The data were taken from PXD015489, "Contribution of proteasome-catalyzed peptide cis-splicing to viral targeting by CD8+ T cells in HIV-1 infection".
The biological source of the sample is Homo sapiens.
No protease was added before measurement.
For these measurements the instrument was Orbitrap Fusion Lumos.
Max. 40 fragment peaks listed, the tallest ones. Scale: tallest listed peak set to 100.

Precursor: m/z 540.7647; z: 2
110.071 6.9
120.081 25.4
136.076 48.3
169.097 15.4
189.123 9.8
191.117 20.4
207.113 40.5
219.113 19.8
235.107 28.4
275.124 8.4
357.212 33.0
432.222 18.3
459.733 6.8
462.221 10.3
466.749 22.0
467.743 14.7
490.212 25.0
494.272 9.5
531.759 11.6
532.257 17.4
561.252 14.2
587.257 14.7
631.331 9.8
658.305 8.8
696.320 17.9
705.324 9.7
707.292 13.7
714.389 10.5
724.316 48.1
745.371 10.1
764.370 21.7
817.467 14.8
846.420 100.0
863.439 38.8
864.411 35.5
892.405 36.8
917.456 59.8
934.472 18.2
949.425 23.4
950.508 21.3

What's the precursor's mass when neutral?
The neutral mass is 1079.515 Da, from (m/z − 1.00728) × 2.

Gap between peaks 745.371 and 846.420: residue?
It works out to 101.049, which fits threonine (T) (residue mass 101.048).

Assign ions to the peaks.
y8 846.42, y9 917.46, Imm-Y 136.08, b6 724.32, a2 207.11, b8 892.41, a8 864.41, y4 357.21, b2 235.11, internal TNHH 490.21, b9 949.43, a6 696.32, internal PA 169.10, b5 587.26, b6-NH3 707.29, prec-H2O²⁺ 531.76, y7 745.37, y2 189.12, y6 631.33, y5 494.27, internal HH 275.12, Imm-H 110.07

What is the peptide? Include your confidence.
* YATNHHPAGL (99%)
Apparently also in the isolation window: FAVQRSKDM [z=2] - b2 219.11, y6 764.37, b7 817.47, y7 863.44, y8 934.47